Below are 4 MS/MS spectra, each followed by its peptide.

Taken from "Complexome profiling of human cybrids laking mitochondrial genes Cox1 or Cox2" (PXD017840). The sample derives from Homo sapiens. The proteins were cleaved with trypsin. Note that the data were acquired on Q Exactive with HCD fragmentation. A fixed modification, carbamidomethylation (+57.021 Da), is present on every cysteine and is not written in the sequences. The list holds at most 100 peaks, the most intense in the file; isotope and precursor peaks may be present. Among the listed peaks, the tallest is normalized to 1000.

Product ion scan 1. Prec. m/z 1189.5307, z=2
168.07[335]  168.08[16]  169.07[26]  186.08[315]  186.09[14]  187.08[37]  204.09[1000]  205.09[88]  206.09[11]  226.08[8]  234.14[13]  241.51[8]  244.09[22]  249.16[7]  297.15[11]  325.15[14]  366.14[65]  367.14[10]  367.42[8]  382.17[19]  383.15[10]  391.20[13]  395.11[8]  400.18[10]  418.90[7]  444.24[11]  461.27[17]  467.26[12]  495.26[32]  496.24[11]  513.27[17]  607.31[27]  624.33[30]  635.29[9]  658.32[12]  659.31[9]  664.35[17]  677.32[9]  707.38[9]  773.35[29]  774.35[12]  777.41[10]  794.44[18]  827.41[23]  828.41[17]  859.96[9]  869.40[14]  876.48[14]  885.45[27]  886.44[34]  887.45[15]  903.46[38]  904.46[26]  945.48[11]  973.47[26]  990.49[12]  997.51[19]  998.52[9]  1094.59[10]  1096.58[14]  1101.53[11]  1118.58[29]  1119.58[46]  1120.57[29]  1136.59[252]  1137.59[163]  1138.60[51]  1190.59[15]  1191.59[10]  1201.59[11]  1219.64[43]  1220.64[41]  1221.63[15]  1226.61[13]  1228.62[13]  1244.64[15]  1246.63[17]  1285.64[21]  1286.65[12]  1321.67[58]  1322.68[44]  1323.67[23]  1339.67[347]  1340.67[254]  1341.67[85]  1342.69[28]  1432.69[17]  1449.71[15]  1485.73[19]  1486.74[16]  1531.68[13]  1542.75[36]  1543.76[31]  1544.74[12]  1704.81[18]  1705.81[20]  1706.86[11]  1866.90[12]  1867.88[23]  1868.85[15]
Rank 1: ENVGIYN[+1241.4545]LSK
Certainty: 90%
Ion assignments: ox HexNAc-2H2O at 168.07; ox HexNAc-2H2O+i at 169.07; ox HexNAc-H2O at 186.08; ox HexNAc-H2O+i at 187.08; ox HexNAc at 204.09; ox HexNAc+i at 205.09; ox HexNAc+2i at 206.09; y(2) at 234.14; b(2) at 244.09; b(3)-H2O at 325.15; ox HexHexNAc at 366.14; ox HexHexNAc+i at 367.14; b(4)-H2O at 382.17; int(IYN) at 391.20; b(4) at 400.18; y(4)-NH3 at 444.24; y(4) at 461.27; b(5)-H2O at 495.26; b(5)-NH3 at 496.24; b(5) at 513.27; y(5)-NH3 at 607.31; y(5) at 624.33; b(6)-H2O at 658.32; b(7)-NH3 at 773.35; b(7)-NH3+i at 774.35; y(7)-NH3 at 777.41; y(7) at 794.44; y(8)-NH3 at 876.48; b(8)-H2O at 885.45; b(8)-NH3 at 886.44; b(8)-NH3+i at 887.45; b(8) at 903.46; b(8)+i at 904.46; b(9)-NH3 at 973.47; b(9) at 990.49; Y0 at 1136.59; Y0+i at 1137.59; Y0+2i at 1138.60; Y1 at 1339.67; Y1+i at 1340.67; Y1+2i at 1341.67; Y1+Fuc at 1485.73; Y1+Fuc+i at 1486.74; Y2 at 1542.75; Y2+i at 1543.76; Y3 at 1704.81; Y3+i at 1705.81

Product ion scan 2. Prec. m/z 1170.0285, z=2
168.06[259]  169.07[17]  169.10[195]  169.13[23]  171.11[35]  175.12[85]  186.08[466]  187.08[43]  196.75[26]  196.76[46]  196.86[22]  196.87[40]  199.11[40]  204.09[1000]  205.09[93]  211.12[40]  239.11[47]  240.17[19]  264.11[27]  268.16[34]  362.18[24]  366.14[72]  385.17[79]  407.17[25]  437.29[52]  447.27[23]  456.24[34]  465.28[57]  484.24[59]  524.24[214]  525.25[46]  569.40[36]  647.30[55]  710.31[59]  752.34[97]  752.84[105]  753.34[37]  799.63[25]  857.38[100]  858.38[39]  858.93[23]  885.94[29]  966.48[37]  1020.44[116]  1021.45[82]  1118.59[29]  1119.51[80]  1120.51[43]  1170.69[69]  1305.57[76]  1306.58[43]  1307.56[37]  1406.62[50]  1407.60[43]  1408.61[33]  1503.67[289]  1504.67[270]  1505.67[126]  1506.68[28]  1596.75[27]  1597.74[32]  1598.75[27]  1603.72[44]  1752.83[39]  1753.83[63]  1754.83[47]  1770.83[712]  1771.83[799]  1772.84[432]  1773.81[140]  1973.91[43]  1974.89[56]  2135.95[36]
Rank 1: APVPTGEVYFADSFDR, carrying O-linked sugar of composition HexNAc2Hex1 (+568.212 Da) at an undetermined site
Certainty: 90%
Ion assignments: ox HexNAc-2H2O at 168.06; ox HexNAc-2H2O+i at 169.07; b(2) at 169.10; int(PT-CO) at 171.11; y(1) at 175.12; ox HexNAc-H2O at 186.08; ox HexNAc-H2O+i at 187.08; int(PT) at 199.11; ox HexNAc at 204.09; ox HexNAc+i at 205.09; a(3) at 240.17; b(3) at 268.16; ox HexHexNAc at 366.14; int(PTGE) at 385.17; int(PTGEV) at 484.24; y(4) at 524.24; y(4)+i at 525.25; int(PTGEVY) at 647.30; y(6) at 710.31; y(13)²⁺ at 752.34; y(13)²⁺+i at 752.84; y(13)²⁺+2i at 753.34; y(7) at 857.38; y(7)+i at 858.38; y(8) at 1020.44; y(9) at 1119.51; y(9)+i at 1120.51; y(11) at 1305.57; y(11)+i at 1306.58; y(12) at 1406.62; y(13) at 1503.67; y(13)+i at 1504.67; y(13)+2i at 1505.67; y(13)+3i at 1506.68; Y0 at 1770.83; Y0+i at 1771.83; Y0+2i at 1772.84; Y1 at 1973.91

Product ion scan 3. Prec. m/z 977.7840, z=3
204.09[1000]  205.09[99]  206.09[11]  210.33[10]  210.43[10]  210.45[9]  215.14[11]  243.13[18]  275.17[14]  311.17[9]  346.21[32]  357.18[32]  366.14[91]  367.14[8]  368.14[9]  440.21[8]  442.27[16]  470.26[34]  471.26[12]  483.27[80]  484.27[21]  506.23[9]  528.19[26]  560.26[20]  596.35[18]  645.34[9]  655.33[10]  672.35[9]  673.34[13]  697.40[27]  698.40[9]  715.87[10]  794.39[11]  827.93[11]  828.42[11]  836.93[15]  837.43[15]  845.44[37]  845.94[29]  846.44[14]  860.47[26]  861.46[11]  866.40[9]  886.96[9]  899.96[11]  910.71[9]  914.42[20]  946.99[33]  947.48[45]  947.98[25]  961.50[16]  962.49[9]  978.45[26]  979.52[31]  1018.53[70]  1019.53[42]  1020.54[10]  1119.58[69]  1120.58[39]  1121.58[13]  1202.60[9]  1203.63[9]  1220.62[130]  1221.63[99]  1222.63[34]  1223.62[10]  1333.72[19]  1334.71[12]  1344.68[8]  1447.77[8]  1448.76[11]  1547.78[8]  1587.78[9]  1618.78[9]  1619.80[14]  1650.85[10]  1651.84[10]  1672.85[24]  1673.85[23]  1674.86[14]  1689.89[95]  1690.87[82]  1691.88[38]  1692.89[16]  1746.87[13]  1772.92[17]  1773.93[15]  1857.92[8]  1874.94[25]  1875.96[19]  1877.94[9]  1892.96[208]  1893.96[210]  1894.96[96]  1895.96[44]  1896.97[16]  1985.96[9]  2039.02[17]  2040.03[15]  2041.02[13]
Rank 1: LEN[+1241.4545]ITTGTYTIHAQK
Certainty: 90%
Ion assignments: ox HexNAc at 204.09; ox HexNAc+i at 205.09; ox HexNAc+2i at 206.09; a(2) at 215.14; b(2) at 243.13; y(2) at 275.17; y(3) at 346.21; b(3) at 357.18; ox HexHexNAc at 366.14; ox HexHexNAc+i at 367.14; a(4) at 442.27; b(4) at 470.26; b(4)+i at 471.26; y(4) at 483.27; y(4)+i at 484.27; ox Hex2HexNAc at 528.19; y(5) at 596.35; b(6)-NH3 at 655.33; y(6) at 697.40; y(6)+i at 698.40; Y0²⁺ at 845.44; Y0²⁺+i at 845.94; Y0²⁺+2i at 846.44; y(7) at 860.47; Y1²⁺ at 946.99; Y1²⁺+i at 947.48; Y1²⁺+2i at 947.98; y(8) at 961.50; y(8)+i at 962.49; y(9) at 1018.53; y(9)+i at 1019.53; y(9)+2i at 1020.54; y(10) at 1119.58; y(10)+i at 1120.58; y(10)+2i at 1121.58; y(11) at 1220.62; y(11)+i at 1221.63; y(11)+2i at 1222.63; y(12) at 1333.72; y(12)+i at 1334.71; Y0 at 1689.89; Y1 at 1892.96; Y1+i at 1893.96; Y1+2i at 1894.96; Y1+3i at 1895.96; Y1+Fuc at 2039.02; Y1+Fuc+i at 2040.03; Y1+Fuc+2i at 2041.02

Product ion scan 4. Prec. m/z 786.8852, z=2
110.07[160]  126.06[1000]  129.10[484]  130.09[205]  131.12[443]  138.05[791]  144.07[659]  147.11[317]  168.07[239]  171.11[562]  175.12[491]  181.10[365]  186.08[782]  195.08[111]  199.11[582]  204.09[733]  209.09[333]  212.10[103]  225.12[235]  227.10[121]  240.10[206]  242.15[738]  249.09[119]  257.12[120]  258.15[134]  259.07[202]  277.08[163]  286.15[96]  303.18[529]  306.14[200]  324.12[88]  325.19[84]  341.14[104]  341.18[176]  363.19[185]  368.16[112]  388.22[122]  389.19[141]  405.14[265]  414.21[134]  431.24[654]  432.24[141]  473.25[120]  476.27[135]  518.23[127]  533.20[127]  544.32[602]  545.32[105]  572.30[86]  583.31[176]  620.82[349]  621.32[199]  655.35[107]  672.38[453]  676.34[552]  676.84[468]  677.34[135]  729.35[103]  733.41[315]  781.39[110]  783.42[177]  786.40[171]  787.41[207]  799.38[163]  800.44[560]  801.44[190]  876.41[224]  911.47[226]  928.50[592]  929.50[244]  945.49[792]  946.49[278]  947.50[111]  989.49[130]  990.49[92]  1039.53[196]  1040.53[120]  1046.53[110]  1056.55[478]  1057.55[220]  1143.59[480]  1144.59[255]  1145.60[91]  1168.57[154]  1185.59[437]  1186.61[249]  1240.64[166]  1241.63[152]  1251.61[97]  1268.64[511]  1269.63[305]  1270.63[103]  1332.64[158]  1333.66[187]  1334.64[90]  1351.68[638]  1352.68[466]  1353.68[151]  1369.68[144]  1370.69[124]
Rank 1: EPPTPDKEISEK plus O-linked sugar of composition HexNAc1 (+203.079 Da), site not determined
Certainty: 90%
Ion assignments: y(1)-H2O at 129.10; y(1)-NH3 at 130.09; ox HexNAc fragment at 138.05; ox HexNAc fragment at 144.07; y(1) at 147.11; ox HexNAc-2H2O at 168.07; ox HexNAc-H2O at 186.08; a(2) at 199.11; ox HexNAc at 204.09; b(2)-H2O at 209.09; b(2) at 227.10; y(2)-H2O at 258.15; b(3)-H2O at 306.14; int(PDK) at 341.18; y(3) at 363.19; y(8)²⁺ at 473.25; y(4) at 476.27; y(10)²⁺ at 572.30; int(PDKEI) at 583.31; y(11)²⁺ at 620.82; y(11)²⁺+i at 621.32; y(6) at 733.41; b(8)-H2O at 876.41; y(8) at 945.49; y(8)+i at 946.49; y(8)+2i at 947.50; b(9)-H2O at 989.49; b(9)-H2O+i at 990.49; y(9) at 1046.53; y(10) at 1143.59; y(10)+i at 1144.59; y(10)+2i at 1145.60; y(11) at 1240.64; y(11)+i at 1241.63; Y0 at 1369.68; Y0+i at 1370.69